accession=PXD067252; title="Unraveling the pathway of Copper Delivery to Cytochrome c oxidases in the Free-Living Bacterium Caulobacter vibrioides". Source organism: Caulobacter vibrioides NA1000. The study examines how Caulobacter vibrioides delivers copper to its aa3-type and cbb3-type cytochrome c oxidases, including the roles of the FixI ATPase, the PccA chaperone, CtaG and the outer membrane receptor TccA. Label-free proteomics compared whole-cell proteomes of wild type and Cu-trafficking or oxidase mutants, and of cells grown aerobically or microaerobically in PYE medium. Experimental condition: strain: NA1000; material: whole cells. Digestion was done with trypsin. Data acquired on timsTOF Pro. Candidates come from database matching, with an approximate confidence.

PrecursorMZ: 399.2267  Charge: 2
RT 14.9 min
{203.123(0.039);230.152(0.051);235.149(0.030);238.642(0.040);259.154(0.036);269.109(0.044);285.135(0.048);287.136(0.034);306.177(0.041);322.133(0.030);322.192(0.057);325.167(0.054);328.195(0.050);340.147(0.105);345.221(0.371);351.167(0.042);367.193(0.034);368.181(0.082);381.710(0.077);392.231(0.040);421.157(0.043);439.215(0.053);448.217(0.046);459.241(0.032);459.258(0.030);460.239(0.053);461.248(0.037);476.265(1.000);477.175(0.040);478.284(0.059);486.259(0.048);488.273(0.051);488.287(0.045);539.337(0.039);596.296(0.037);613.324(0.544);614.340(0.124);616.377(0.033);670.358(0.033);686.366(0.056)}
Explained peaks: 345.221 y3 +VAR, 476.265 y4 +M, 613.324 y5 +H, 322.192 b3 +LAH, 328.195 y3-NH3, 459.241 y4-NH3, 596.296 y5-NH3, 269.109 int(HM), 439.215 int(AHMV)
ID: LAHMVAR
Reliability: 90%
Could also be: none
Modifications: none; Mass error: +1.3 ppm; Share of listed intensity explained: 59%; Cleavages seen: 3 of 6; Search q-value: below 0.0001; Protein match: ATP-dependent helicase hrpB (CCNA_01243, A0A0H3C8Z1); Protein positions: 431-437; Species: Caulobacter vibrioides; Residues whose order the peaks leave open: L1-A2, V5-R7